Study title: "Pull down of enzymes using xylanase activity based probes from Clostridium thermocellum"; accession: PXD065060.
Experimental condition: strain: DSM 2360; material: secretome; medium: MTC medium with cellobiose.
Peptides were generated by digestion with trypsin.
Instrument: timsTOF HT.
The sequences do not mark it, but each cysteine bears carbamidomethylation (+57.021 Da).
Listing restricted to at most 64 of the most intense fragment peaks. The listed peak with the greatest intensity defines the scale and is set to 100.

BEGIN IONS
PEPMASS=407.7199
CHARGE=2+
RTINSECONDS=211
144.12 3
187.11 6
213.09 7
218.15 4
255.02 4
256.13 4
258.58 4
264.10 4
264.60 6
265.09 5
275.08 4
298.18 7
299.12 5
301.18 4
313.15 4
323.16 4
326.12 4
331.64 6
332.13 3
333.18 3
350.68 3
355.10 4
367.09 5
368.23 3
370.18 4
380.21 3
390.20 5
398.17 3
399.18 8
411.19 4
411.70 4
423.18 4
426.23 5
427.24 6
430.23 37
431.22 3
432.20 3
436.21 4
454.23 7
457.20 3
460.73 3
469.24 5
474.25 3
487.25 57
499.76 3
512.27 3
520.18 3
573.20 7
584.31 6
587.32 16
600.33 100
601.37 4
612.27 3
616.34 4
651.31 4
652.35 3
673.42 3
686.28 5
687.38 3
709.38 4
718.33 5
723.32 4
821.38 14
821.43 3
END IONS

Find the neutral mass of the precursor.
Using (m/z − 1.00728) × 2, the mass is 813.425 Da.

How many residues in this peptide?
The peptide is 8 residues long.

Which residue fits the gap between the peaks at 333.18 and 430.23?
The match is proline (P): gap 97.05, residue mass 97.05.

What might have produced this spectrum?
* DVIGPDAK	99%

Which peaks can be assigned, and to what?
y6+ 600.33, y5+ 487.25, y4+ 430.23, internal PD 213.09, y5-H2O+ 469.24, y2+ 218.15, y3+ 333.18

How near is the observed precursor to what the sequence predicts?
Error in ppm: +2.5 (calculated m/z 407.7189).

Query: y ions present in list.
y2, y3, y4, y5 and y6.

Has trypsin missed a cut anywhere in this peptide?
None.